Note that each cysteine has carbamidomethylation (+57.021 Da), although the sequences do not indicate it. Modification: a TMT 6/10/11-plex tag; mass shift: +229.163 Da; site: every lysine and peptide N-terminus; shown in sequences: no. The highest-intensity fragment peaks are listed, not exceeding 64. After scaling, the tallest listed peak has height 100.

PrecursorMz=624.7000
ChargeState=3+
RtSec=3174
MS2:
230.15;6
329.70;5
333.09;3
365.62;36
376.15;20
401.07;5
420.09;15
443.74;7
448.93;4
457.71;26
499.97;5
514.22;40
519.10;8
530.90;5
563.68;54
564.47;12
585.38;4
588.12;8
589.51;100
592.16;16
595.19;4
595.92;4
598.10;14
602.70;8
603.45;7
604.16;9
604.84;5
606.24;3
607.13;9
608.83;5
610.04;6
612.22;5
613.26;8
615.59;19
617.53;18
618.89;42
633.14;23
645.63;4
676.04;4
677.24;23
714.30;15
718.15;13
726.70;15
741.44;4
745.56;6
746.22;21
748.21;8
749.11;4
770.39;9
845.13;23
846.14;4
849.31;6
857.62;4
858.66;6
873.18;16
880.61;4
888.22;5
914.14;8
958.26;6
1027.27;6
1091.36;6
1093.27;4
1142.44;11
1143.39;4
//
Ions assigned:
333.09 → y3 +GTR
420.09 → y4 +S
519.10 → y5 +V
633.14 → y6 +N
746.22 → y7 +L
845.13 → y8 +V
958.26 → y9 +I
1142.44 → y11 +AL
365.62 → b4²⁺
401.07 → b5²⁺ +A
914.14 → b6 +L
457.71 → b6²⁺
514.22 → b7²⁺ +I
563.68 → b8²⁺ +V
677.24 → b10²⁺ +LN
726.70 → b11²⁺ +V
770.39 → b12²⁺ +S
849.31 → b14²⁺ +GT
598.10 → b3-NH3
618.89 → precursor-H2O³⁺
846.14 → y8+i
1143.39 → y11+i
Top hit: RTQDALIVLNVSGTR [99%]
Modifications: only the fixed ones
Elemental formula: C77[13C]4H143N24[15N]O25
Error: -0.5 ppm
Share of listed intensity explained: 49%
Observed mass: 1871.078 Da
Residues the ladder does not order: R1-D4, G13-T14

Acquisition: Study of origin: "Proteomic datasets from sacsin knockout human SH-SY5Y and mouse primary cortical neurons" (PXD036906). Biological source: Mus musculus. Protein cleavage by trypsin. The experiment used CID for fragmentation. Fragment masses are of low resolution, good to about 0.5 m/z.